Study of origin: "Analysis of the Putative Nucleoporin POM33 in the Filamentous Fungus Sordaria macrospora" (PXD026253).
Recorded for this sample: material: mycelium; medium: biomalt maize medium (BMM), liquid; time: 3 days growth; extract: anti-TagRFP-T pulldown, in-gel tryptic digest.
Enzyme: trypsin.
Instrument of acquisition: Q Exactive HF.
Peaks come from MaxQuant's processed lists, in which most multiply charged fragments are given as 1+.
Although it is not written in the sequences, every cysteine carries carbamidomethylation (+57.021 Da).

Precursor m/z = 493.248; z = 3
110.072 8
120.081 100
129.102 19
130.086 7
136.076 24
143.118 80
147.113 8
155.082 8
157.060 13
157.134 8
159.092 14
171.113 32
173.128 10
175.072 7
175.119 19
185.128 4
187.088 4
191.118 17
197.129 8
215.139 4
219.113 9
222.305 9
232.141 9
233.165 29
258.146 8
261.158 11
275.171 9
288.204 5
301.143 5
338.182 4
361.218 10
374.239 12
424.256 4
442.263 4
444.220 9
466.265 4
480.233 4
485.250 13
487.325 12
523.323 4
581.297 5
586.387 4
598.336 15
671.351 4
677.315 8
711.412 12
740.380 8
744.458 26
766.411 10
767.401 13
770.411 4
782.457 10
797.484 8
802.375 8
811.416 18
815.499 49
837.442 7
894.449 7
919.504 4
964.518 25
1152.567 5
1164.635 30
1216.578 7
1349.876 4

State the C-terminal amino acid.
Arginine (R).

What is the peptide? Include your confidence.
SDNQNHAIIFYR, probability 0.90

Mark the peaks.
H immonium	110.072
F immonium	120.081
Y immonium	136.076
a2	175.072
y1	175.119
y2	338.182
y3	485.250
y4	598.336
y5	711.412
y6	782.457

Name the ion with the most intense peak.
Assignment for m/z 120.081: F immonium, i.e. the immonium ion of phenylalanine.

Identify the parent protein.
1,3-beta-glucan synthase (SMACR_05918, A0A8S9A113), residues 1141 to 1152.